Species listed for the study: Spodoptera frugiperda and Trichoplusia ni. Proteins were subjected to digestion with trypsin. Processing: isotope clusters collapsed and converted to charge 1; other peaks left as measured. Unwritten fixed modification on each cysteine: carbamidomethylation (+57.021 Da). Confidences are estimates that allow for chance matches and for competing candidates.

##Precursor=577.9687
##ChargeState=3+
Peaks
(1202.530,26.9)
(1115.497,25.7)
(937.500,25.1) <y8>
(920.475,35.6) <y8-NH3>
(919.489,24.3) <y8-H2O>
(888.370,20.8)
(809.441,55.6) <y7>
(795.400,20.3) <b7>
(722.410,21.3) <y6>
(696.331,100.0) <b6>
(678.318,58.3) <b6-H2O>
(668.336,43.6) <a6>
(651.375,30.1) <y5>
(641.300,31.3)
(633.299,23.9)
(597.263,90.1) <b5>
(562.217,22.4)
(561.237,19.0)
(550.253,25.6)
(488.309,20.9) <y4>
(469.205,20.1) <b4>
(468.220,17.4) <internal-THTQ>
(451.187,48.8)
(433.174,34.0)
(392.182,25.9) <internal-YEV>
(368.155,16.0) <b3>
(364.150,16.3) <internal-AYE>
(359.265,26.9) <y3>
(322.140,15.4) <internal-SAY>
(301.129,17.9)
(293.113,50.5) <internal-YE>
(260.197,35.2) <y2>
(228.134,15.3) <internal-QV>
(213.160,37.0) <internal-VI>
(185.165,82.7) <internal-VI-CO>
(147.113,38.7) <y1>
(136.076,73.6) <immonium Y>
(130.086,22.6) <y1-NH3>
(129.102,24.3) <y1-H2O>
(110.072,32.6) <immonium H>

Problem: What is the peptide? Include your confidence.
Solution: ETHTQVVQSAYEVIK (near certain, 99%)

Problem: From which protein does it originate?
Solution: L-lactate dehydrogenase (LOC118272480, A0A9R0EMB6, Spodoptera frugiperda), residues 245 to 259; the same sequence is also encoded elsewhere (other genes: 1).

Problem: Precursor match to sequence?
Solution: Computed m/z 577.9686, giving +0.2 ppm error.